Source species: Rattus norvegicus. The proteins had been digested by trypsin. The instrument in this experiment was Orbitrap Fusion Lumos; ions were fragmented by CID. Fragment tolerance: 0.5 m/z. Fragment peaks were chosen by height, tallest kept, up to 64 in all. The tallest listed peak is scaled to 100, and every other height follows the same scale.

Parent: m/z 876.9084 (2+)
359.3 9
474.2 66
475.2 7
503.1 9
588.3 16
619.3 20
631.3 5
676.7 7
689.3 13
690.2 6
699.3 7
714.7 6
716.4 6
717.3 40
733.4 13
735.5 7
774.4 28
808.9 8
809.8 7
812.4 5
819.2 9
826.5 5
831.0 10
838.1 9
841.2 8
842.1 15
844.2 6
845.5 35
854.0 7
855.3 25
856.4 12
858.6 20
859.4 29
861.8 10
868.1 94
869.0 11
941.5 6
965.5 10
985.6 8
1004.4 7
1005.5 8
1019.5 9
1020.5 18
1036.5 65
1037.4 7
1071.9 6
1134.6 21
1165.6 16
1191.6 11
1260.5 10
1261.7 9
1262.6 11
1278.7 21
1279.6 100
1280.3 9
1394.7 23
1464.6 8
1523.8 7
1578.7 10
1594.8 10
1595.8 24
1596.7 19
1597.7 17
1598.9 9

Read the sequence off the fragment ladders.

Precursor (2+) at m/z 876.9084: neutral mass 1751.802 Da.

y series, read from the C-terminus, beginning at water plus a proton (19.018):
y ion 475.2: +456.2 = perhaps K(+229.16) + V (order unknown)
y ion 619.3: +144.1 = perhaps G + S (order unknown)
y ion 733.4: +114.1 = N
y ion 1036.5: +303.1 = perhaps F + R, or M(+15.99) + R (order unknown)
y ion 1165.6: +129.1 = E
y ion 1279.6: +114.0 = N
y ion 1394.7: +115.1 = D
Spacing between the final y ion and MH+: 358.1 = E with the terminal +229.16

The b series goes from the N-terminus, and its starting value is a proton (1.007):
b1 359.3: +358.3 = E with the terminal +229.16
b2 474.2: +114.9 = D
b3 588.3: +114.1 = N
b4 717.3: +129.0 = E
b5 774.4: +57.1 = G
b7 1020.5: +246.1 = perhaps D + M, or F + V, or M(+15.99) + V (order unknown)
b8 1134.6: +114.1 = N
b9 1191.6: +57.0 = G
b10 1278.7: +87.1 = S
b11 1464.6: +185.9 = W
b ion 1578.7: +114.1 = possibly N, or G + G
MH+ minus water minus the last b ion: 156.1 = R

Partial sequence: (tmt)-EDNEG<gap 246.1>NGSW<gap 114.1>R.

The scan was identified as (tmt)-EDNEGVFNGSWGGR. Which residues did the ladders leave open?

Gap 246.1 -> VF (246.137)
Gap 114.1 -> GG (114.043)
Peptide mass: 1751.807 Da (calculated).

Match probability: 99%
Annotation: 359.3 = b_1 | 474.2 = b_2 | 475.2 = y_4 | 588.3 = b_3 | 619.3 = y_6 | 631.3 = y_12-H2O(2+) | 699.3 = b_4-H2O | 716.4 = y_7-NH3 | 717.3 = b_4 | 733.4 = y_7 | 774.4 = b_5 | 845.5 = a_6 | 855.3 = b_6-H2O | 868.1 = parent-H2O(2+) | 1019.5 = y_10-NH3 | 1020.5 = b_7 | 1036.5 = y_10 | 1037.4 = y_10+i | 1134.6 = b_8 | 1165.6 = y_11 | 1191.6 = b_9 | 1260.5 = b_10-H2O | 1261.7 = b_10-H2O+i | 1262.6 = y_12-NH3 | 1278.7 = b_10 | 1279.6 = y_12 | 1394.7 = y_13 | 1464.6 = b_11 | 1578.7 = b_13